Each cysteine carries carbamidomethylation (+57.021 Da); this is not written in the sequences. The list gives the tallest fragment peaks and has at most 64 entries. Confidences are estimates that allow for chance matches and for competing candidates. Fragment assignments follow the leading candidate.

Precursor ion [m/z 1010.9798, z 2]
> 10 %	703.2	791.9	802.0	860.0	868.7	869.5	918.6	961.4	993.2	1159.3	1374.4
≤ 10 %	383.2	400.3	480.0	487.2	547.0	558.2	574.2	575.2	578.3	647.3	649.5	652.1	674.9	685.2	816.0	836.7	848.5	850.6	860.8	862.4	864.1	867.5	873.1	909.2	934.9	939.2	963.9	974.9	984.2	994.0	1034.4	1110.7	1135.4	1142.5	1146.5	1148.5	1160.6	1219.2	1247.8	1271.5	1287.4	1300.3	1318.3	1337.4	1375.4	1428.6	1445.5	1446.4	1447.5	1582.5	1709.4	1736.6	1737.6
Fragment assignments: 487.2 = y4+, 574.2 = y5+ +S, 703.2 = y6+ +E, 802.0 = y7+ +V, 873.1 = y8+ +A, 1159.3 = y11+ +GTQ, 1287.4 = y12+ +Q, 1374.4 = y13+ +S, 1445.5 = y14+ +A, 1582.5 = y15+ +H, 791.9 = y15++, 1736.6 = y17+ +PG, 868.7 = y17++, 918.6 = y18++ +V, 647.3 = b7+, 862.4 = b9+ +SQ, 1148.5 = b12+ +GTQ, 1219.2 = b13+ +A, 1318.3 = b14+ +V, 1447.5 = b15+ +E, 685.2 = y6-H2O+, 984.2 = y9-NH3+, 860.0 = y17-H2O++, 558.2 = b6-H2O+, 1300.3 = b14-H2O+, 1375.4 = y13+ isotope, 1446.4 = y14+ isotope, 1737.6 = y17+ isotope
Suggested sequence: GQVPGHASQGTQAVESSCSK[Label:13C(6)], 0.99
Modifications: a heavy SILAC label on K20
Monoisotopic mass: 2019.9375 Da
Share of listed intensity explained: 65%
Cleavages seen: 12 of 19
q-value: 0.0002
Neutral mass: 2019.945 Da
Order not shown by the fragments: G1-Q2, P4-G5, G10-Q12, S17-K20

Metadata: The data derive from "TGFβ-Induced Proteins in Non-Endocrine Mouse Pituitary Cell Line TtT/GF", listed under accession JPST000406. Organism: Mus musculus. Sample details: strain: TtT/GF; material: cultured cells; silac mix: vehicle (light) and SB431542 TGFβ receptor I inhibitor (heavy); fraction: fraction 15. Proteolytic enzyme: trypsin. Data acquired on LTQ Orbitrap. Expect fragment mass errors of up to 0.5 m/z.